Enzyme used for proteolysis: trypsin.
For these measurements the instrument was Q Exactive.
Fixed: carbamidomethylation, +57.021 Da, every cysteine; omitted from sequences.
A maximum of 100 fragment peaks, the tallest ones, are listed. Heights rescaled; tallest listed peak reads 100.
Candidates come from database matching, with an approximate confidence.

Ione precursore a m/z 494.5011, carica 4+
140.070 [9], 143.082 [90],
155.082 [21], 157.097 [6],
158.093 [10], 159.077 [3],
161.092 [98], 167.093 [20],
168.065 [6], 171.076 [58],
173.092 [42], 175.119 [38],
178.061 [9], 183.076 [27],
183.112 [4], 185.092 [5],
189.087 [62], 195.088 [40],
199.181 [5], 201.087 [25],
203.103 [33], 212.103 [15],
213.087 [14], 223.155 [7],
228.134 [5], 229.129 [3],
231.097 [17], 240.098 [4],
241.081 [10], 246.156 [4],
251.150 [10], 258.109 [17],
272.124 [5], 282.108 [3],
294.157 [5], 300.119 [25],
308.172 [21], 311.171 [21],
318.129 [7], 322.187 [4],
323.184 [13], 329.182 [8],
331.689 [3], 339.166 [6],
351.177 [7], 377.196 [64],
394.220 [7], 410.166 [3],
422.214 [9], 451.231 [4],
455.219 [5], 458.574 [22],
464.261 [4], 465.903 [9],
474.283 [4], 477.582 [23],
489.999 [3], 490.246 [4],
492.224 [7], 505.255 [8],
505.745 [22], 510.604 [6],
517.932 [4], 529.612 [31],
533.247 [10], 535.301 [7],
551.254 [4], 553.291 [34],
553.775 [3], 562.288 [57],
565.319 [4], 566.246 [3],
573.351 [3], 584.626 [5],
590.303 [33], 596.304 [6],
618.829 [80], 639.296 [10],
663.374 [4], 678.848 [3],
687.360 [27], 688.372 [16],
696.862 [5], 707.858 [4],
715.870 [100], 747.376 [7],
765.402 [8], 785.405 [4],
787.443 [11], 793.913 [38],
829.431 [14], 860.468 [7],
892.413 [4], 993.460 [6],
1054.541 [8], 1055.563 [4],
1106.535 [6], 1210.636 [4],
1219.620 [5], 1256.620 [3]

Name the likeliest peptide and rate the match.
STEAGVGHLLTNRFDMAR (prob. 0.99)

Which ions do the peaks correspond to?
- 157.097: int GV
- 158.093: y_1-17
- 161.092: a_2
- 167.093: int GH-28
- 171.076: b_2-18
- 175.119: y_1
- 189.087: b_2
- 195.088: int GH
- 203.103: int TE-28
- 213.087: int TE-18
- 223.155: int HL-28
- 228.134: int AGV
- 229.129: y_2-17
- 231.097: int TE
- 240.098: int EAG-18
- 246.156: y_2
- 251.150: int HL
- 258.109: int EAG
- 294.157: int VGH
- 300.119: b_3-18
- 308.172: int GHL
- 311.171: int LTN-18
- 318.129: b_3
- 329.182: int LTN
- 351.177: int GVGH
- 377.196: y_3
- 455.219: y_7^2
- 458.574: y_11^3
- 477.582: y_12^3
- 489.999: parent-18^4
- 490.246: parent-17^4
- 492.224: y_4
- 505.745: y_8^2
- 510.604: y_13^3
- 529.612: y_14^3
- 533.247: int NRFD
- 553.291: y_15^3
- 553.775: y_9-17^2
- 562.288: y_9^2
- 596.304: y_16^3
- 618.829: y_10^2
- 639.296: y_5
- 678.848: y_11-17^2
- 687.360: y_11^2
- 715.870: y_12^2
- 765.402: y_13^2
- 785.405: y_14-17^2
- 793.913: y_14^2
- 829.431: y_15^2
- 892.413: y_7-17
- 993.460: y_8-17
- 1106.535: y_9-17
- 1219.620: y_10-17
Probable co-eluting peptide: AEVDVIWR, charge 2, m/z 494.27; its peaks: b_2 201.087, y_3 474.283, y_4 573.351, y_5 688.372, y_6 787.443